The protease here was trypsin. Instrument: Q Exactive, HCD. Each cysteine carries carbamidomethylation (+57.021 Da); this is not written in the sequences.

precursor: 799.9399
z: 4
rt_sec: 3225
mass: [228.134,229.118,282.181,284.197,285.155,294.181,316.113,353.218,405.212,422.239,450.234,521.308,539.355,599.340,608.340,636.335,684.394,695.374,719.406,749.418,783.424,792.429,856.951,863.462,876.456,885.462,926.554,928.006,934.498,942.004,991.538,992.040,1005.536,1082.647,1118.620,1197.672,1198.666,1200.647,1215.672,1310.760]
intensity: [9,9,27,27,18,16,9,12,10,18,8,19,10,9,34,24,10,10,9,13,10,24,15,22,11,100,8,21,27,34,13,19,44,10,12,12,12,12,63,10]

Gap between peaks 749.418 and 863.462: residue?
Measured gap 114.044 versus residue mass 114.043: a match to asparagine (N).

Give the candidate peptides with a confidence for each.
VLALAAIHHGVDLGSEEGLVPLAANLDVQFK
Estimated confidence: 0.99
Not ruled out: none found

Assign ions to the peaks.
{"228.134": "int. NL", "229.118": "int. DL", "282.181": "int. PLA", "284.197": "b3", "294.181": "y2", "316.113": "int. EEG", "353.218": "int. PLAA", "405.212": "y3-NH3", "422.239": "y3", "521.308": "y4", "539.355": "b6", "599.340": "b12²⁺", "608.340": "y11²⁺", "636.335": "y5", "684.394": "b14²⁺", "749.418": "y6", "783.424": "b16-H2O²⁺", "792.429": "b16²⁺", "856.951": "b17²⁺", "863.462": "y7", "876.456": "b18-H2O²⁺", "885.462": "b18²⁺", "926.554": "b9", "934.498": "y8", "942.004": "b19²⁺", "991.538": "b20²⁺", "992.040": "b20²⁺ M+1", "1005.536": "y9", "1082.647": "b11", "1118.620": "y10", "1197.672": "b12", "1198.666": "b12 M+1", "1215.672": "y11", "1310.760": "b13"}